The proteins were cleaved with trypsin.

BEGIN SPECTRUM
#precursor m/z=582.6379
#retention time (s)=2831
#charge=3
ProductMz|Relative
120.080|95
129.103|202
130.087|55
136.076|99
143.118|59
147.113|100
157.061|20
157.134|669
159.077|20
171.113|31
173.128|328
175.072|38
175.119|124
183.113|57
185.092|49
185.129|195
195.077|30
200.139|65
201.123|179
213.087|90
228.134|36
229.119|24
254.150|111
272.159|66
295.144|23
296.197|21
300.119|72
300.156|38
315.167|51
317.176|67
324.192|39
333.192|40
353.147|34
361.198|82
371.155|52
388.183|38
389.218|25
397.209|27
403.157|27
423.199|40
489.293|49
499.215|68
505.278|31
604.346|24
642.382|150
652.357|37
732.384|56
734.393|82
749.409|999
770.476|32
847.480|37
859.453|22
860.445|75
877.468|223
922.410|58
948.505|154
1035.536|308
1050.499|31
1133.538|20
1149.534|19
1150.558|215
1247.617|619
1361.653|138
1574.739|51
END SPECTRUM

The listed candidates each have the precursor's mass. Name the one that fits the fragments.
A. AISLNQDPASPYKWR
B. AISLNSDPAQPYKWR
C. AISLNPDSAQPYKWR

C.

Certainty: firm, 99%
Annotated peaks: 175.119 y1 | 361.198 y2 | 489.293 y3 | 652.357 y4 | 749.409 y5 | 877.468 y6 | 948.505 y7 | 1035.536 y8 | 1150.558 y9 | 1247.617 y10 | 1361.653 y11 | 185.129 b2 | 272.159 b3 | 732.384 y5-NH3 | 860.445 y6-NH3 | 1133.538 y9-NH3 | 254.150 b3-H2O | 157.134 a2 | 159.077 internal SA | 173.128 internal IS-CO | 183.113 internal IS-H2O | 185.092 internal PD-CO | 200.139 internal LN-CO | 201.123 internal IS | 213.087 internal PD | 228.134 internal LN | 300.119 internal PDS | 315.167 internal SLN | 371.155 internal PDSA | 389.218 internal PYK | 499.215 internal PDSAQ | 136.076 imm. Y